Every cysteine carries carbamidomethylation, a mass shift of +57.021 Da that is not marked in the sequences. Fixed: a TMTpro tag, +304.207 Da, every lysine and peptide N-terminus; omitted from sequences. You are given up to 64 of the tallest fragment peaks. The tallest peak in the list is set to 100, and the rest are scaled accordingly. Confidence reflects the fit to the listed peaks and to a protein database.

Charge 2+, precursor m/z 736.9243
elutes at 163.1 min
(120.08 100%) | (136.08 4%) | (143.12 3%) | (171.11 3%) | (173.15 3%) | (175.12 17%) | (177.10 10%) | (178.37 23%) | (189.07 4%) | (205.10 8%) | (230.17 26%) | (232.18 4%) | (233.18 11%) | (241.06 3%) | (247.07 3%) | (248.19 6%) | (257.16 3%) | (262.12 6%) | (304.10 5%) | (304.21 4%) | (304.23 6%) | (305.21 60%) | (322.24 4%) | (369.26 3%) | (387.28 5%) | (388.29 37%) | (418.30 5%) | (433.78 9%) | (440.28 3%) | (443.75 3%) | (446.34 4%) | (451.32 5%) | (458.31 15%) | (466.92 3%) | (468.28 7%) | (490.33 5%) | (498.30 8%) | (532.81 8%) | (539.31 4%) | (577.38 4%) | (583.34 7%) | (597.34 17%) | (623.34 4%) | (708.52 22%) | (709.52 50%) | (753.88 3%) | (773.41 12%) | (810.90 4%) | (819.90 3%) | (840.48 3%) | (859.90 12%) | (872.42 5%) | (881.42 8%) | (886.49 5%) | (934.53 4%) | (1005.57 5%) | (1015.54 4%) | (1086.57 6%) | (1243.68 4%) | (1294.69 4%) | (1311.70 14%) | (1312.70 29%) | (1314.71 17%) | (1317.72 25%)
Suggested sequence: YASFLEALVR (prob. 0.90)
Modified residues: only the fixed ones
Error: -1.3 ppm
Matched intensity: 35%
Bonds covered: 7 of 9
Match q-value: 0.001
Neutral mass: 1471.834 Da
Specificity: one end was not made by the enzyme
Fragment matches:
120.08 imm F
136.08 imm Y
175.12 y1
257.16 y2-17
305.21 whole tag
369.26 y3-18
440.28 a1
458.31 y4
468.28 b1
539.31 b2
773.41 b4
886.49 b5
934.53 y8
1005.57 y9
1015.54 b6
1086.57 b7

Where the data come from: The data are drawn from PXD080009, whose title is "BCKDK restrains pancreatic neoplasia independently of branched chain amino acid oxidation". Species: Mus musculus. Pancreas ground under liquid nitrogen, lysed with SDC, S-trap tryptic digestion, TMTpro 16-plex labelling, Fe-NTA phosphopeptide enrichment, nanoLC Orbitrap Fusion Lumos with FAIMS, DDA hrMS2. Recorded for this sample: material: pancreas tissue; extract: phosphopeptide enrichment (Fe-NTA). Cleaved with trypsin. Run on Orbitrap Fusion Lumos, fragmented with HCD.